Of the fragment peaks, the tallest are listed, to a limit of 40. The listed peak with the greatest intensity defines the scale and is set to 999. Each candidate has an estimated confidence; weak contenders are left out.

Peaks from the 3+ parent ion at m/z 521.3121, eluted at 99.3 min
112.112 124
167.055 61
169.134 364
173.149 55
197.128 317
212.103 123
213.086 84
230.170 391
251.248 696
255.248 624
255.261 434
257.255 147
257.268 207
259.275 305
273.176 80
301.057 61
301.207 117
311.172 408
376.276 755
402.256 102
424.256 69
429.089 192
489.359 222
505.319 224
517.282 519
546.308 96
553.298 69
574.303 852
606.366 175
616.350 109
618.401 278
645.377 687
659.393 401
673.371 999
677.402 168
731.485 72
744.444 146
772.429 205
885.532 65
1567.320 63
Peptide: (tmt)-ATN(deam)GVVLATEK(tmt) (confidence 0.99)
Chemical formula: C63[13C]8H122N14[15N]2O22; Precursor mass error: +1.0 ppm; Matched intensity: 50%; Backbone bonds with an ion: 9 of 10; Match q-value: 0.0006
Annotated peaks: {"376.276": "y1", "505.319": "y2", "606.366": "y3", "677.402": "y4", "301.207": "b1", "402.256": "b2", "517.282": "b3", "574.303": "b4", "673.371": "b5", "885.532": "b7", "659.393": "y4-H2O", "546.308": "a4", "645.377": "a5", "230.170": "intact tag"}

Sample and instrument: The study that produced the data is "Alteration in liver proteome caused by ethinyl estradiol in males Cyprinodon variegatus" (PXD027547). The sample was prepared from Cyprinodon variegatus. Sample conditions: run type: fraction series; material: liver; sex: male; TMT mix: 5 ethinyl estradiol 100 ng/L pools and 5 solvent control (DMSO) pools; time: 7 days exposure. Proteins were digested with trypsin. The instrument in this experiment was LTQ Orbitrap Elite.